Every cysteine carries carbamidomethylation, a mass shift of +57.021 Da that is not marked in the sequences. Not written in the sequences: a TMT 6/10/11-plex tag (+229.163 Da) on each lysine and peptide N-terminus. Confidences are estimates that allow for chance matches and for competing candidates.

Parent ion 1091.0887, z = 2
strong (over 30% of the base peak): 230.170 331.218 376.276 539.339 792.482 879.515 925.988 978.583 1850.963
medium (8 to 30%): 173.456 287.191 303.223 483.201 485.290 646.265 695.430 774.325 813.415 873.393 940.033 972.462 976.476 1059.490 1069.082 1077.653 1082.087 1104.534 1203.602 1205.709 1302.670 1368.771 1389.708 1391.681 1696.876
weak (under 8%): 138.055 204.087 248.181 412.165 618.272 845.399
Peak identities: 792.482 (y5), 879.515 (y6), 331.218 (b1), 925.988 (y15^2), 230.170 (whole tag), 978.583 (y7), 376.276 (y1), 539.339 (y2), 1850.963 (y15), 1302.670 (b10), 1104.534 (b8), 1203.602 (b9), 1077.653 (y8), 303.223 (a1), 1205.709 (y9), 1389.708 (b11), 1368.771 (y10), 1082.087 (precursor-H2O^2), 976.476 (b7), 813.415 (b6), 646.265 (internal-PGPCAY), 483.201 (internal-PGPCA), 485.290 (b3), 695.430 (y4), 412.165 (internal-PGPC)
Possible sequences:
#1 TPGPCAYQVVSPGVYK	99%
Modifications: only the fixed ones | Molecular formula: C94[13C]8H159N21[15N]2O27S | Monoisotopic mass: 2180.1706 Da | Mass error: -3.5 ppm | Explained intensity: 80% | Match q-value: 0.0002 | Organism: Homo sapiens | Neutral mass: 2180.163 Da

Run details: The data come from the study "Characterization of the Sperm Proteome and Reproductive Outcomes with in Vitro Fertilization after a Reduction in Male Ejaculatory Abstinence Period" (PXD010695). Sample source (organism): Homo sapiens. The sample: material: sperm from semen; clinical group: normal. The protease here was trypsin. The spectra come from Orbitrap Fusion, and fragmentation was by HCD.